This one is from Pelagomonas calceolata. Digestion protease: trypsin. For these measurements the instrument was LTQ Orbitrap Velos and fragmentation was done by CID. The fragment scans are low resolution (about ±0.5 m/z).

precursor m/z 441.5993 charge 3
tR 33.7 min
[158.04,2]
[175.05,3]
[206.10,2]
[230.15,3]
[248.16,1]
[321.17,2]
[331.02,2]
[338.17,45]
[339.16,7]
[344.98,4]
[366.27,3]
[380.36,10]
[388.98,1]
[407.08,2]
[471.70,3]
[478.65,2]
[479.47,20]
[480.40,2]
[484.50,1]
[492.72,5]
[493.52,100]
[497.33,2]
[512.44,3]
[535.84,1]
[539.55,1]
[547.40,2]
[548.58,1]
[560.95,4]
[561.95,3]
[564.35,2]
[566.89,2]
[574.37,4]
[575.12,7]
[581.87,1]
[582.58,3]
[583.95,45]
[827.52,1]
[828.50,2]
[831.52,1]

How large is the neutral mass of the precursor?
Take the m/z, subtract 1.00728, multiply what remains by 3, and you get 1321.776 Da.

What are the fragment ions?
y1 175.05, y2 338.17, b1 331.02, b2++ 344.98, b3++ 380.36, b5++ 493.52, b6++ 575.12, y2-NH3 321.17

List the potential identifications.
[+229.1629]-TK[+229.1629]APEYR
Conf.: fairly high, 95%
Alternative assignments: none close

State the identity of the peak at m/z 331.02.
The ion b1 gives the peak at m/z 331.02; it corresponds to the first residue (T), charge 1+.

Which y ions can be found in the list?
y1 and y2.